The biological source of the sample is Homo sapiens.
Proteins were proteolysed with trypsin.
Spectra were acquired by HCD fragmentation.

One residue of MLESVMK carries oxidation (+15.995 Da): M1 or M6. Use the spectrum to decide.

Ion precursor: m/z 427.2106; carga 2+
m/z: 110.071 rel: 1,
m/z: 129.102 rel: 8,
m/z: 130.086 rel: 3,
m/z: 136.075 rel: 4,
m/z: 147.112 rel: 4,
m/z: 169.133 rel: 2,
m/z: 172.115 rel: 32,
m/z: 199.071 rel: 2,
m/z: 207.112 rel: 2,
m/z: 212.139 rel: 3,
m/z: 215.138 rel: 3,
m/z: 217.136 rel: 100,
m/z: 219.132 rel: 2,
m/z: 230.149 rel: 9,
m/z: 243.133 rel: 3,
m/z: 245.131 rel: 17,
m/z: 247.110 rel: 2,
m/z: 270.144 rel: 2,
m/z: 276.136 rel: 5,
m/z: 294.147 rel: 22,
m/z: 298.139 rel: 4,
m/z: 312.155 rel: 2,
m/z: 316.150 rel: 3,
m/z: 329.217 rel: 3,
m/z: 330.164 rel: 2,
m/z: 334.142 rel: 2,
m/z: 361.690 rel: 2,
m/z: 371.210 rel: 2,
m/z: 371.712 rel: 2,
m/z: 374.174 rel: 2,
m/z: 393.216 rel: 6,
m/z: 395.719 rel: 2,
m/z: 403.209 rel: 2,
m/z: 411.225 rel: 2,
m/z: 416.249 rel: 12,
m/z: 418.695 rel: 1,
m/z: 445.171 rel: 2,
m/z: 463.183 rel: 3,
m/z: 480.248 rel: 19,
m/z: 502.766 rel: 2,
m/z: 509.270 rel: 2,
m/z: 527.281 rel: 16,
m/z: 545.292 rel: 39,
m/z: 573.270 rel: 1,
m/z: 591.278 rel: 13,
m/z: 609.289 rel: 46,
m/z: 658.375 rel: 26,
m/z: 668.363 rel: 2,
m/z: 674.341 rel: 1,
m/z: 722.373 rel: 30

Placement on M6 fits y_2 at 294.147, y_5 at 609.289 and y_6 at 722.373; placement on M1 does not. The site is M6, that is, MLESVM[Oxidation]K.

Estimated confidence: near certain
Matched peaks:
| m/z | ion |
|---|---|
| 129.10 | y_1-18 |
| 130.09 | y_1-17 |
| 147.11 | y_1 |
| 215.14 | int. LE-28 |
| 217.14 | a_2 |
| 230.15 | y_2-64 |
| 243.13 | int. LE |
| 245.13 | b_2 |
| 247.11 | int. VM[Oxidation] |
| 276.14 | y_2-18 |
| 294.15 | y_2 |
| 298.14 | int. ESV-18 |
| 312.16 | int. LES-18 |
| 316.15 | int. ESV |
| 329.22 | y_3-64 |
| 330.16 | int. LES |
| 334.14 | int. SVM[Oxidation] |
| 361.69 | y_6(2+) |
| 374.17 | b_3 |
| 393.22 | y_3 |
| 416.25 | y_4-64 |
| 418.70 | prec-17(2+) |
| 463.18 | int. ESVM[Oxidation] |
| 480.25 | y_4 |
| 545.29 | y_5-64 |
| 591.28 | y_5-18 |
| 609.29 | y_5 |
| 658.38 | y_6-64 |
| 722.37 | y_6 |